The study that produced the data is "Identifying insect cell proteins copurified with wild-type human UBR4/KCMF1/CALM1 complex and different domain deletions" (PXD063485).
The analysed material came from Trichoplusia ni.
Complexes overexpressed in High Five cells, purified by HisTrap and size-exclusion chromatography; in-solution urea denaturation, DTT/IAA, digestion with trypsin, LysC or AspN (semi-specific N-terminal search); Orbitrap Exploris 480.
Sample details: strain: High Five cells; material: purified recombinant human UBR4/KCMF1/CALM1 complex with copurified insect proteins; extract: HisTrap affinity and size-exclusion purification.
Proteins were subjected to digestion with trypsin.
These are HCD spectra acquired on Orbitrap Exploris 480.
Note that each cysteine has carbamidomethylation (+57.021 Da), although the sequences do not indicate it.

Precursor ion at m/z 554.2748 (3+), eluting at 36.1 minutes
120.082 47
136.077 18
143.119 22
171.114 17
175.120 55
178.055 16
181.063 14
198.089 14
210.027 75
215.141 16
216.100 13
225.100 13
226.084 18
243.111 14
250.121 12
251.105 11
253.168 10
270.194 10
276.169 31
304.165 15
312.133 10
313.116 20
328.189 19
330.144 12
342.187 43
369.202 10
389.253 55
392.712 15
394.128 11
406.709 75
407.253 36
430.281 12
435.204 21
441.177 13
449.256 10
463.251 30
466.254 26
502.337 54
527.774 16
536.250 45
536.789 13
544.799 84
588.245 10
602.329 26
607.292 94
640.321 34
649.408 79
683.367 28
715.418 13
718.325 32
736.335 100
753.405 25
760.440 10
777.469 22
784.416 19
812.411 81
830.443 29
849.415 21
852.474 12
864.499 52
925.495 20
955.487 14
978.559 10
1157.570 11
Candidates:
- LRHFEELEATMER | 0.99
Modified residues: none
Chemical formula: C71H113N21O23S
Calculated monoisotopic mass: 1659.8039 Da
Mass error: -0.8 ppm
Intensity explained: 44%
Organism: Trichoplusia ni
Measured neutral mass: 1659.803 Da
Explained peaks:
120.082 47 imm(F)
136.077 18 ?
143.119 22 ?
171.114 17 ?
175.120 55 y1
178.055 16 ?
181.063 14 ?
198.089 14 ?
210.027 75 ?
215.141 16 ?
216.100 13 ?
225.100 13 ?
226.084 18 ?
243.111 14 ?
250.121 12 ?
251.105 11 ?
253.168 10 b2-NH3
270.194 10 b2
276.169 31 ?
304.165 15 y2
312.133 10 ?
313.116 20 ?
328.189 19 ?
330.144 12 ?
342.187 43 b5(2+)
369.202 10 ?
389.253 55 ?
392.712 15 ?
394.128 11 ?
406.709 75 b6(2+)
407.253 36 b3
430.281 12 ?
435.204 21 y3
441.177 13 ?
449.256 10 ?
463.251 30 b7(2+)
466.254 26 ?
502.337 54 ?
527.774 16 b8(2+)
536.250 45 y4
536.789 13 ?
544.799 84 ?
588.245 10 ?
602.329 26 ?
607.292 94 y5
640.321 34 ?
649.408 79 ?
683.367 28 b5
715.418 13 ?
718.325 32 y6-H2O
736.335 100 y6
753.405 25 ?
760.440 10 ?
777.469 22 ?
784.416 19 a6
812.411 81 b6
830.443 29 ?
849.415 21 y7
852.474 12 ?
864.499 52 ?
925.495 20 b7
955.487 14 ?
978.559 10 ?
1157.570 11 ?